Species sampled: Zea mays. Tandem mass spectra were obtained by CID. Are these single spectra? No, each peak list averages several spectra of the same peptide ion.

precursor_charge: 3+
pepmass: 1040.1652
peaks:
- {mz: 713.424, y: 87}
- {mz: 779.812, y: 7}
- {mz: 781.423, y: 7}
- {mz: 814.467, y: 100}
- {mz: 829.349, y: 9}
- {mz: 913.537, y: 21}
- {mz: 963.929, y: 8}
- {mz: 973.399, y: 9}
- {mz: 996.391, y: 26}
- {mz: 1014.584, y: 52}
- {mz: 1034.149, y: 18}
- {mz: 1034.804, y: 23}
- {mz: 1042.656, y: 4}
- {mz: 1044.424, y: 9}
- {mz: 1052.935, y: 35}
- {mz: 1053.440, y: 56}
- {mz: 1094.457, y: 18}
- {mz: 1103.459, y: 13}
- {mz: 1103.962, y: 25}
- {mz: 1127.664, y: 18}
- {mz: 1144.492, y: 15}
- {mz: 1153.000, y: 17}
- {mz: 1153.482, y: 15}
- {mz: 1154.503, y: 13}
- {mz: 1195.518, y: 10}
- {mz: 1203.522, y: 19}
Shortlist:
1) SSN[+0.9840]GVEGEETDHNSLVDGYITVTPLGALSR, probability 50%
2) SSNGVEGEETDHN[+0.9840]SLVDGYITVTPLGALSR, probability 10%
3) something else, probability 40%
Fragment annotation for the leading candidate:
m/z 713.424: y7
m/z 814.467: y8 +T
m/z 913.537: y9 +V
m/z 1014.584: y10 +T
m/z 1127.664: y11 +I
m/z 781.423: y15++
m/z 996.391: b19++
m/z 1052.935: b20++ +I
m/z 1103.459: b21++ +T
m/z 1153.000: b22++ +V
m/z 1203.522: b23++ +T
m/z 1044.424: b20-NH3++
m/z 1094.457: b21-H2O++
m/z 1144.492: b22-NH3++
m/z 1034.149: parent-H2O+++
m/z 1053.440: b20++ 13C
m/z 1103.962: b21++ 13C